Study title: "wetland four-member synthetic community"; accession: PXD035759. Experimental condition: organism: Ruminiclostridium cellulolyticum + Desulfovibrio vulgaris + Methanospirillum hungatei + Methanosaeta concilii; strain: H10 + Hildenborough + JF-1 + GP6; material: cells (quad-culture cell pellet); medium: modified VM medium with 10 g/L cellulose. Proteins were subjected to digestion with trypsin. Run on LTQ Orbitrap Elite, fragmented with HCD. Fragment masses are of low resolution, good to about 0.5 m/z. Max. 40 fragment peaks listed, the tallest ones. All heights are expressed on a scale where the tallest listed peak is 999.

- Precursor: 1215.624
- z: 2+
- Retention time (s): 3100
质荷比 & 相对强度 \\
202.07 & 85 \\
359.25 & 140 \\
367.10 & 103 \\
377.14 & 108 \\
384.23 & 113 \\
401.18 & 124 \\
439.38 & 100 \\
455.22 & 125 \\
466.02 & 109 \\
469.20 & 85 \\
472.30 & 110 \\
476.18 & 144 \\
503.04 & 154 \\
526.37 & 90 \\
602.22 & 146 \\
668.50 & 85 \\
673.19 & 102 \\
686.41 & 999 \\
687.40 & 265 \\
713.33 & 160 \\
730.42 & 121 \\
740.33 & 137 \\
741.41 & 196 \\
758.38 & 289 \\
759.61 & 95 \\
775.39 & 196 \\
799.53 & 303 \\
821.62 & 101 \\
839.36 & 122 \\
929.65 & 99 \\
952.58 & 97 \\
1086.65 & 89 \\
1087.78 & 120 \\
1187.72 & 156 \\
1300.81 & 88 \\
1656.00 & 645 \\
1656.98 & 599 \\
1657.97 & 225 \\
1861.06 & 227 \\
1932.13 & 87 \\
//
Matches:
- GNNDVAGFPQ[Deamidated]ELTTSVIPLVETK: good, 85%
Molecular formula: C107H172N26O38
Calculated mass: 2429.2326 Da
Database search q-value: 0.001
Protein: cellulase (Ccel_0920, B8I8Q5)
Species: Ruminiclostridium cellulolyticum
Measured neutral mass: 2429.233 Da
Order taken from the database: G1-D4, V5-F8, P9-E11, T14-V16, P18-L19, E21-K23
Ion assignments: {"y3": 377.14, "y4": 476.18, "y6": 686.41, "y7": 799.53, "y10": 1086.65, "y11": 1187.72, "y12": 1300.81, "y15": 1656.00, "b4": 401.18, "b8": 775.39, "y3-H2O": 359.25, "y6-H2O": 668.50, "b4-NH3": 384.23, "b8-NH3": 758.38, "a5": 472.30, "y6 isotope": 687.40, "y15 isotope": 1656.98}